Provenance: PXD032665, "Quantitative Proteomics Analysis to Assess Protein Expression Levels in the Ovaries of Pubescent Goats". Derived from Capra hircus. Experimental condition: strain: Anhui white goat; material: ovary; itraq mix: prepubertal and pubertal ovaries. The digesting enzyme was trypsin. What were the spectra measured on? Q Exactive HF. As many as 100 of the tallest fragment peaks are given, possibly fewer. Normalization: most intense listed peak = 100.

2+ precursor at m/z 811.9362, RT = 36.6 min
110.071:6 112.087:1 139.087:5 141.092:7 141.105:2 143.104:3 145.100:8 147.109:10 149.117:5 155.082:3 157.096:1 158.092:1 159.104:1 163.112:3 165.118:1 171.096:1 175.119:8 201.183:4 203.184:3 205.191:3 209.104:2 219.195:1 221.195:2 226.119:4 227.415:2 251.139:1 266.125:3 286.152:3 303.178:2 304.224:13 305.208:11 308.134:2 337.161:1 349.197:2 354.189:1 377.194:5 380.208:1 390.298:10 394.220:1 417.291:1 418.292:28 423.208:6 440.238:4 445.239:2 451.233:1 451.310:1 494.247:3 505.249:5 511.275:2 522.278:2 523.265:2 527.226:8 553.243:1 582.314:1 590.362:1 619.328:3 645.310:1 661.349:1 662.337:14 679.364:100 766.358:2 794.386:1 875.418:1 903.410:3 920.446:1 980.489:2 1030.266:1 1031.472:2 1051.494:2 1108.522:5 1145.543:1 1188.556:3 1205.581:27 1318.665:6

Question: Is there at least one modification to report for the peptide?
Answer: Yes. Modification(s): an iTRAQ 8-plex tag on the N-terminus.

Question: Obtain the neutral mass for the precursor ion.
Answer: Multiplying (m/z − 1.00728) by 2 gives a neutral mass of 1621.858 Da.

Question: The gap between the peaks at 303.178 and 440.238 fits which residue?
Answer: The step is 137.060; histidine (H) has residue mass 137.059 and matches it.

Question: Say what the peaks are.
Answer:
m/z 175.119: y1
m/z 303.178: y2
m/z 440.238: y3
m/z 511.275: y4
m/z 582.314: y5
m/z 679.364: y6
m/z 794.386: y7
m/z 1051.494: y9
m/z 1108.522: y10
m/z 1205.581: y11
m/z 418.292: b1
m/z 158.092: y1-NH3
m/z 286.152: y2-NH3
m/z 423.208: y3-NH3
m/z 494.247: y4-NH3
m/z 662.337: y6-NH3
m/z 1188.556: y11-NH3
m/z 390.298: a1
m/z 155.082: internal PG
m/z 209.104: internal AH
m/z 226.119: internal PGA
m/z 266.125: internal HQ
m/z 337.161: internal AHQ
m/z 377.194: internal PAAH
m/z 505.249: internal PAAHQ
m/z 527.226: internal PGAWD
m/z 110.071: imm. H
m/z 112.087: imm. R-NH3

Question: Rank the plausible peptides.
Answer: (itraq8)-LPGAWDPAAHQR (99%)

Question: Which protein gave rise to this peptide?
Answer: Arpin (A0A8C2PA62), residues 20 to 31; number of other genes with the same peptide: 4.

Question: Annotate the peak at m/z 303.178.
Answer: The annotation at m/z 303.178 is y2, which stands for the last 2 residues (QR), charge 1+.

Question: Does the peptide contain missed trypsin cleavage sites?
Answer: No.

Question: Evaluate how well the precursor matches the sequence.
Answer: A theoretical m/z of 811.9389 puts the error at -3.3 ppm.